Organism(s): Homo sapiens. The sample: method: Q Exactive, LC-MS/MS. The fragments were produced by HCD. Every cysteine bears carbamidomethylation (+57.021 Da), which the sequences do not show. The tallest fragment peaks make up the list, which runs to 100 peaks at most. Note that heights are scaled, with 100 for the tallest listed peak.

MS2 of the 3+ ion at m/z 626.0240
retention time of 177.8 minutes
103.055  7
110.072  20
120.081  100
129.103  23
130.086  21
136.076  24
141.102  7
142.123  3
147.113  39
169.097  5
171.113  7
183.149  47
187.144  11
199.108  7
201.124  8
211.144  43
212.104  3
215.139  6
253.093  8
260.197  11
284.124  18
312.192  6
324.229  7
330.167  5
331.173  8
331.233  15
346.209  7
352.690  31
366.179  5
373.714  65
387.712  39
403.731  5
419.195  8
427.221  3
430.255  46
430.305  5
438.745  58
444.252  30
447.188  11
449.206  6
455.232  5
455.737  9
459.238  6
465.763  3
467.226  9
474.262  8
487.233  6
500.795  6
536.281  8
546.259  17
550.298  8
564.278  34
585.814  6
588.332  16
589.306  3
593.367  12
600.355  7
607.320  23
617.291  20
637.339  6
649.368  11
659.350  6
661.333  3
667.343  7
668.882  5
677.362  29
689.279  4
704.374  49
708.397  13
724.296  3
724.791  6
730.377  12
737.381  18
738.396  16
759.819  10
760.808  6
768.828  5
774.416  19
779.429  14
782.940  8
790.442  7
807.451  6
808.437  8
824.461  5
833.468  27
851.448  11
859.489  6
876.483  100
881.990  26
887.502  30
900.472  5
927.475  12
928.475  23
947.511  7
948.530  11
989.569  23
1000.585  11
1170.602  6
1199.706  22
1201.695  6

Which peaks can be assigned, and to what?
147.11 y1 +K
260.20 y2 +I
331.23 y3 +A
430.31 y4 +V
593.37 y5 +Y
708.40 y6 +D
779.43 y7 +A
876.48 y8 +P
438.75 y8++
989.57 y9 +I
1199.71 y11 +PI
600.36 y11++
668.88 y12++ +H
782.94 y14++ +LD
833.47 y15++ +T
881.99 y16++ +P
588.33 y16+++
211.14 b2 +LP
312.19 b3 +T
677.36 b6 +LDH
774.42 b7 +P
387.71 b7++
887.50 b8 +I
444.25 b8++
1000.59 b9 +I
500.80 b9++
129.10 y1-H2O
130.09 y1-NH3
824.46 y15-H2O++
659.35 b6-H2O
183.15 a2
649.37 a6
141.10 internal PA-CO
169.10 internal PA
171.11 internal VA
187.14 internal TL-CO
199.11 internal PT
215.14 internal TL
253.09 internal DH
284.12 internal PAD
324.23 internal PII
330.17 internal TLD
366.18 internal LDH
427.22 internal PTLD
447.19 internal PADY
449.21 internal ADYV
467.23 internal TLDH
546.26 internal PADYV
564.28 internal PTLDH
617.29 internal PADYVA
661.33 internal PTLDHP
110.07 imm H
136.08 imm Y

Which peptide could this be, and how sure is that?
LPTLDHPIIPADYVAIK (prob. 0.99)